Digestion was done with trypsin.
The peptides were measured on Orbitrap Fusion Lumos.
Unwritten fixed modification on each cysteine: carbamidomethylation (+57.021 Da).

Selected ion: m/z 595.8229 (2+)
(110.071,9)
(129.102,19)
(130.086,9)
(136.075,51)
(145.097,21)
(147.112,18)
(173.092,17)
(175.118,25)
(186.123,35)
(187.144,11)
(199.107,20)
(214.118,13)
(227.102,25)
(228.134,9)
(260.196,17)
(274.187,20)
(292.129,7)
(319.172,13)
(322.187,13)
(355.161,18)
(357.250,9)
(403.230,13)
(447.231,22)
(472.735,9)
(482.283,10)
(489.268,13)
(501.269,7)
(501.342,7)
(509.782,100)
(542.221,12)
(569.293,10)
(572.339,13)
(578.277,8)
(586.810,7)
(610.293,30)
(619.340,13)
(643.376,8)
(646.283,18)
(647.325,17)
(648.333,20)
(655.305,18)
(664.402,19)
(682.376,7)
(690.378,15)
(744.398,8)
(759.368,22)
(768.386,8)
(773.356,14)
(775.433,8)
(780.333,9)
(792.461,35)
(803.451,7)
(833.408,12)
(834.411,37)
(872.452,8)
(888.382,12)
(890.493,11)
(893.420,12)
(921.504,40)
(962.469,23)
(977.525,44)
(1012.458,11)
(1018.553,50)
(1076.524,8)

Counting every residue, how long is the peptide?
Number of residues: 10.

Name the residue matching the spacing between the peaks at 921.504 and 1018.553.
Gap 97.049: proline (P), residue mass 97.053.

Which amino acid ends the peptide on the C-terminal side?
K = lysine.

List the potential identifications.
ATPEQYQILK
ID confidence: near certain

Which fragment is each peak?
y1 (147.112), y2 (260.196), y4 (501.342), y5 (664.402), y6 (792.461), y7 (921.504), y8 (1018.553), y8^2 (509.782), b2 (173.092), y1-H2O (129.102), y1-NH3 (130.086), y6-NH3 (775.433), y8-NH3^2 (501.269), a2 (145.097), internal-PEQ (355.161), internal-PEQYQ (646.283), internal-PEQYQI (759.368), Imm-Y (136.075)
Likely also present: STHSELLEDYYQSGR, 3+, precursor 595.61. Ions: y1 (175.118), y3 (319.172), y4 (447.231), b5 (542.221), y5 (610.293), b6 (655.305), b7 (768.386), y6 (773.356), y7 (888.382), b9 (1012.458)